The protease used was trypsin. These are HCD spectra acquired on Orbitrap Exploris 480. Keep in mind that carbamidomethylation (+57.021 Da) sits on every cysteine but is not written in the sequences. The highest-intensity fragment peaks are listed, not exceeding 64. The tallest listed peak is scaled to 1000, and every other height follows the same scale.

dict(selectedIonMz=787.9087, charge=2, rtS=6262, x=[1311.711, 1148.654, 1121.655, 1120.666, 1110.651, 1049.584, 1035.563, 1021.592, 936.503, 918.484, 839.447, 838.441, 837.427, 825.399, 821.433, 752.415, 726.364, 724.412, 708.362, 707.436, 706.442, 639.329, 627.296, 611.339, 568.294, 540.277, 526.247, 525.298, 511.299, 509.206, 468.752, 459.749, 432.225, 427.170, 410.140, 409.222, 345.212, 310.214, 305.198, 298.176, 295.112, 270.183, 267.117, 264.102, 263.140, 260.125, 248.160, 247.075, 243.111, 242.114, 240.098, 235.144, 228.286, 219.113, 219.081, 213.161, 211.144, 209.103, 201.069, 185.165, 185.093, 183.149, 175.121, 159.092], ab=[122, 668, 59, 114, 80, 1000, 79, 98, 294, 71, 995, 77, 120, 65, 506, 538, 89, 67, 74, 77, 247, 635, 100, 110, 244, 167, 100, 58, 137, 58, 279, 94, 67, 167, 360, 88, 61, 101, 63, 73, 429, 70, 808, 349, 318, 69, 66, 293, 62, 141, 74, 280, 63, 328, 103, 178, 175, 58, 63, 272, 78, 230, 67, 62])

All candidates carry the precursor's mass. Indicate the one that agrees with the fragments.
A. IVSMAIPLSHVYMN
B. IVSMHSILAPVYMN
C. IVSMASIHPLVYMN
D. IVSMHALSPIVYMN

Choice D, IVSMHALSPIVYMN. Match counts for b and y ions: 7 for A, 8 for B, 11 for C and 13 for D.

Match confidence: very strong
Identified fragments: 183.149 int(PI-CO), 185.093 int(SP), 185.165 a2, 201.069 int(SM-H2O), 209.103 int(HA), 211.144 int(PI), 213.161 b2, 219.081 int(SM), 235.144 int(VY-CO), 247.075 y2-NH3, 263.140 int(VY), 264.102 y2, 267.117 int(YM-CO), 295.112 int(YM), 298.176 int(LSP), 310.214 int(PIV), 409.222 int(HALS), 410.140 y3-NH3, 427.170 y3, 459.749 b9-H2O++, 468.752 b9++, 509.206 y4-NH3, 525.298 b10++, 568.294 b5, 611.339 a6, 639.329 b6, 752.415 b7, 821.433 b8-H2O, 839.447 b8, 918.484 b9-H2O, 936.503 b9, 1021.592 a10, 1049.584 b10, 1120.666 a11, 1148.654 b11, 1311.711 b12